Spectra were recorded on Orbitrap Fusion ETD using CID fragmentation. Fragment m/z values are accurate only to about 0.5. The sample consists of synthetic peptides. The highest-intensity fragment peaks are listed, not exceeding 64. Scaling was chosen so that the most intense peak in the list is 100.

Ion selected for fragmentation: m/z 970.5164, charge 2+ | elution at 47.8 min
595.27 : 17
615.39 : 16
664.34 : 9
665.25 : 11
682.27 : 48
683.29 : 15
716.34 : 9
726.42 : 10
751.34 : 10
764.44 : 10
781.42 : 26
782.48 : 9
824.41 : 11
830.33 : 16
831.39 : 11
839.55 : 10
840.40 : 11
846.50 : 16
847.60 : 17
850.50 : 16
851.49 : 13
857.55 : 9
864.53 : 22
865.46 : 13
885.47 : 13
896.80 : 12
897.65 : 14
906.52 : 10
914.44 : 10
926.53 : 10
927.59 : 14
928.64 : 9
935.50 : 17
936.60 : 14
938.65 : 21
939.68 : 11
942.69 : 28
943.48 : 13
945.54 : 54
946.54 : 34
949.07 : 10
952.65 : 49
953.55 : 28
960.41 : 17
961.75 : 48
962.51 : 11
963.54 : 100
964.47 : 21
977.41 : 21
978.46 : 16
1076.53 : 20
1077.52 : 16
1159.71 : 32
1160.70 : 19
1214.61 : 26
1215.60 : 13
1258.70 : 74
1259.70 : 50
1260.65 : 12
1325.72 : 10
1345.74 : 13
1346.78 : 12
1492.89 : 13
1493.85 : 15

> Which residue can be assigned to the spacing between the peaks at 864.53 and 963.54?
Subtraction gives 99.01, which matches the residue mass of valine (V) (99.07).

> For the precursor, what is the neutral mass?
1939.018 Da; that is (m/z − 1.00728) times 2.

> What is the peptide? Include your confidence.
IALTHGASLVPVVSFGENE
Confidence: fairly confident, 90%

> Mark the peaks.
y5: 595.27
y6: 682.27
y7: 781.42
y9: 977.41
y10: 1076.53
b7: 664.34
b8: 751.34
b9: 864.53
b10: 963.54
b12: 1159.71
b13: 1258.70
b14: 1345.74
b15: 1492.89
y6-NH3: 665.25
y9-NH3: 960.41
b9-H2O: 846.50
b10-H2O: 945.54
precursor-H2O^2+: 961.75
y6 13C: 683.29
y7 13C: 782.48
b9 13C: 865.46
b10-H2O 13C: 946.54
b10 13C: 964.47
y9 13C: 978.46
y10 13C: 1077.52
b12 13C: 1160.70
b13 13C: 1259.70
b14 13C: 1346.78
b15 13C: 1493.85

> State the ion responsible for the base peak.
m/z 963.54 is due to b10, that is, the first 10 residues (IALTHGASLV), charge 1+.

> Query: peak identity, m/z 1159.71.
m/z 1159.71 = b12; the first 12 residues (IALTHGASLVPV), charge 1+.